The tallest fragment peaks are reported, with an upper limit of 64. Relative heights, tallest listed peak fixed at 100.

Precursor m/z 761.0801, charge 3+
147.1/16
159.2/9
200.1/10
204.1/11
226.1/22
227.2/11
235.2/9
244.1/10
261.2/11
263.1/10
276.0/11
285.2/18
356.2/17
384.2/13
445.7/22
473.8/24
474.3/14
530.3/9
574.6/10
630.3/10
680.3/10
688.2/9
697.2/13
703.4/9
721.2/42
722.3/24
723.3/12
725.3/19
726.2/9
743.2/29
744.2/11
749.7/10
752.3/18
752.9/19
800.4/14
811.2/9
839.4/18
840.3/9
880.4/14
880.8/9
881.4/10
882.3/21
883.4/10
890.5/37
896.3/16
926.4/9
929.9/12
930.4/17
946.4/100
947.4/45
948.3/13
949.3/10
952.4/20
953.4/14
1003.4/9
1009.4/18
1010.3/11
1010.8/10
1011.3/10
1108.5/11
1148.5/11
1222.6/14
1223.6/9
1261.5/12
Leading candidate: VANVPNTSLLVNIPQPTAASM(+15.99)K
P(correct): 99%
Modified residues: oxidation on M21
Precursor mass error: +1.6 ppm
Intensity explained: 38%
Bonds covered: 10 of 21
Source protein: Transcriptional repressor p66 alpha (Gatad2a, Q8CHY6)
Taxon: Mus musculus
Residues the ladder does not order: V1-N3, P5-S8, P14-Q15, P16-M21
Peak identities:
ion	m/z
y1	147.1
y2-H2O	276.0
b3	285.2
b4	384.2
y9²⁺	473.8
y10²⁺	530.3
y7	721.2
y7 13C	722.3
y14²⁺	749.7
b9	896.3
y9	946.4
y9 13C	947.4
b10	1009.4
b10 13C	1010.3
b11	1108.5
b12	1222.6
b12 13C	1223.6

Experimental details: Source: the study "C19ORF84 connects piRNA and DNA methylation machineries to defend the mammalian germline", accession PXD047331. The sample was sourced from Mus musculus. Digestion: trypsin. The peptide ions were fragmented by HCD; the mass spectrometer was Orbitrap Fusion Lumos. Low-resolution MS/MS; allow 0.5 m/z on fragment masses.